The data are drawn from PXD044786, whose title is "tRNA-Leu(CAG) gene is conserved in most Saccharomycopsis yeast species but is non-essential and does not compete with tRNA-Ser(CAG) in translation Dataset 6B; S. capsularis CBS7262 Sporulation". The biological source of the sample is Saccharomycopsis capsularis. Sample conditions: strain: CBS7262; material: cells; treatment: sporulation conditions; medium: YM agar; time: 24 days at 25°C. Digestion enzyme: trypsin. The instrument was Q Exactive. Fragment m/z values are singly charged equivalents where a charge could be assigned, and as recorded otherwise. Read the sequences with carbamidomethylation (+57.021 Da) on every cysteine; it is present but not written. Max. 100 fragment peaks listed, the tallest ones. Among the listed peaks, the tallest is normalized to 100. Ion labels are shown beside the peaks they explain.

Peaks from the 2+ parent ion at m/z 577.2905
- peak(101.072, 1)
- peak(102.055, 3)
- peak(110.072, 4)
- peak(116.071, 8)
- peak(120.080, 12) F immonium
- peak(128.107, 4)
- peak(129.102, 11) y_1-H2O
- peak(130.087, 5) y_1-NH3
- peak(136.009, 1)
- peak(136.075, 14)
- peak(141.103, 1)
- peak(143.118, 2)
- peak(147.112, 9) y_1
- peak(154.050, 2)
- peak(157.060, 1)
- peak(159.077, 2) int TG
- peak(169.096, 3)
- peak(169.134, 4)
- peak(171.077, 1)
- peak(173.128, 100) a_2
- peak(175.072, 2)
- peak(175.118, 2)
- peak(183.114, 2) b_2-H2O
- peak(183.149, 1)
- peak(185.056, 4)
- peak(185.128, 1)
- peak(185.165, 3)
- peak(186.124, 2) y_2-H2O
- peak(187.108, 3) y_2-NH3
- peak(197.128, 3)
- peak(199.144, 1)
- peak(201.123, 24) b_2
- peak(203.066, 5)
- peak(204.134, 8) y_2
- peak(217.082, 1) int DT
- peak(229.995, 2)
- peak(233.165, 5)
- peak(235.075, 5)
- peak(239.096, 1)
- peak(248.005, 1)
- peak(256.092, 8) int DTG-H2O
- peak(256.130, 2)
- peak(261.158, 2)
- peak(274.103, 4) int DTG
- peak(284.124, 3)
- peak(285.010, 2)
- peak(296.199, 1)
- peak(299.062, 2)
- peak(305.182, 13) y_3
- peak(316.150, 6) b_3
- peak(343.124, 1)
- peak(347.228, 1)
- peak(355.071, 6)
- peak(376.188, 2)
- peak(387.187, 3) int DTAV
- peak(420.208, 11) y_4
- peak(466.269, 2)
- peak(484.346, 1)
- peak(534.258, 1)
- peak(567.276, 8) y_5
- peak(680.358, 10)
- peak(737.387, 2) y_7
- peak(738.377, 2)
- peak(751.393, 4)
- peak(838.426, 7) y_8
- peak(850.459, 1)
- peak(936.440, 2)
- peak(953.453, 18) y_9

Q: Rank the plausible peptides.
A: SLDTAVFDTGK
Estimated confidence: 0.99

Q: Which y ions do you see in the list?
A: y1, y2, y3, y4, y5, y7, y8 and y9.

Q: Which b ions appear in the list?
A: b2 and b3.

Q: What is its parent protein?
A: Tricalbin (DASC09_034770, A0AAV5QNH8, Saccharomycopsis crataegensis), residues 1140 to 1150.